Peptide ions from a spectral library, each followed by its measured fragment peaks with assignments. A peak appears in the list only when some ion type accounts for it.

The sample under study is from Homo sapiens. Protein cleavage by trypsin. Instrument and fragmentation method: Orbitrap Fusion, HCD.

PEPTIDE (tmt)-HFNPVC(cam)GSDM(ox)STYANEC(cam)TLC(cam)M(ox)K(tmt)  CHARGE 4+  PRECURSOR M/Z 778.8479
<p m="133.043" h="0.191"/> [imm. C(cam)]
<p m="136.076" h="0.224"/> [imm. Y]
<p m="230.170" h="0.284"/> [whole tag]
<p m="314.674" h="0.625"/> [b3^2]
<p m="342.174" h="0.264"/> [y3^2]
<p m="363.200" h="0.418"/> [b4^2]
<p m="367.230" h="0.106"/> [b1]
<p m="376.276" h="0.631"/> [y1]
<p m="412.735" h="0.121"/> [b5^2]
<p m="459.313" h="0.230"/> [y2-CH4SO]
<p m="514.300" h="0.138"/> [b2]
<p m="523.311" h="0.399"/> [y2]
<p m="619.344" h="0.642"/> [y3-CH4SO]
<p m="622.290" h="0.180"/> [b9^2]
<p m="628.341" h="1.000"/> [b3]
<p m="683.342" h="0.773"/> [y3]
<p m="695.807" h="0.158"/> [b10^2]
<p m="732.427" h="0.223"/> [y4-CH4SO]
<p m="780.841" h="0.234"/> [b12-H2O^2]
<p m="824.463" h="0.472"/> [b5]
<p m="833.475" h="0.165"/> [y5-CH4SO]
<p m="897.471" h="0.194"/> [y5]
<p m="906.902" h="0.092"/> [b14^2]
<p m="984.494" h="0.222"/> [b6]
<p m="993.511" h="0.138"/> [y6-CH4SO]
<p m="1041.515" h="0.088"/> [b7]
<p m="1057.512" h="0.152"/> [y6]
<p m="1243.568" h="0.140"/> [b9]
Confidence: high, 99%

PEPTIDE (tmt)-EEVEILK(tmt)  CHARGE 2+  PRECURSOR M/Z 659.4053
<p m="230.170" h="0.846"/> [whole tag]
<p m="359.213" h="0.507"/> [b1]
<p m="376.276" h="1.000"/> [y1]
<p m="460.261" h="0.219"/> [a2]
<p m="488.255" h="0.545"/> [b2]
<p m="489.360" h="0.458"/> [y2]
<p m="587.324" h="0.365"/> [b3]
<p m="602.443" h="0.503"/> [y3]
<p m="650.398" h="0.288"/> [prec-H2O^2]
<p m="716.367" h="0.761"/> [b4]
<p m="731.486" h="0.520"/> [y4]
<p m="829.451" h="0.648"/> [b5]
<p m="830.552" h="0.485"/> [y5]
<p m="942.536" h="0.536"/> [b6]
<p m="959.600" h="0.431"/> [y6]
Confidence: high, 99%

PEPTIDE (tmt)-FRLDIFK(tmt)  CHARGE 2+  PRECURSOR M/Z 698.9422
<p m="230.170" h="0.080"/> [whole tag]
<p m="376.276" h="0.321"/> [y1]
<p m="424.256" h="0.235"/> [y5-NH3^2]
<p m="523.345" h="1.000"/> [y2]
<p m="533.329" h="0.025"/> [b2]
<p m="636.429" h="0.361"/> [y3]
<p m="646.414" h="0.026"/> [b3]
<p m="733.447" h="0.066"/> [y4-H2O]
<p m="761.442" h="0.047"/> [b4]
<p m="846.531" h="0.072"/> [y5-H2O]
<p m="874.530" h="0.077"/> [b5]
Confidence: fairly high, 95%